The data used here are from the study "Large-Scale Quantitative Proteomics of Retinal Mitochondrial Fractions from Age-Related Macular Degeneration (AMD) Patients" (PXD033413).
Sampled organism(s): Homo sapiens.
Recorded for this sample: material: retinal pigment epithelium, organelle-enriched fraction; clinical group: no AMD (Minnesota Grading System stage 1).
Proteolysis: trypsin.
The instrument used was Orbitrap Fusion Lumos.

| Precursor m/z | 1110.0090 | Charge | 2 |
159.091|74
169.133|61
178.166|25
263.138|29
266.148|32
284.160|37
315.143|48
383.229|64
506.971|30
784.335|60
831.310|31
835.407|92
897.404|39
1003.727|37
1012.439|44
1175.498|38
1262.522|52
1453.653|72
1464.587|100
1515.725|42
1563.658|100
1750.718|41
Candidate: SSVPVSVVSDSYDIYNAC(+57.02)EK
Assignment confidence: 90%
Not ruled out: none close
Modified residues: carbamidomethylation on C18
Theoretical neutral mass: 2218.0100 Da
Mass error: -2.9 ppm
Matched intensity: 49%
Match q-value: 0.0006
Specificity: one end was not made by the enzyme
Order not shown by the fragments: S1-V7, S9-D10, Y15-K20
Fragment assignments:
- 784.34: y6+
- 897.40: y7+ +I
- 1012.44: y8+ +D
- 1175.50: y9+ +Y
- 1262.52: y10+ +S
- 1464.59: y12+ +SD
- 1563.66: y13+ +V
- 266.15: internal-SVP-H2O
- 284.16: internal-SVP
- 383.23: internal-SVPV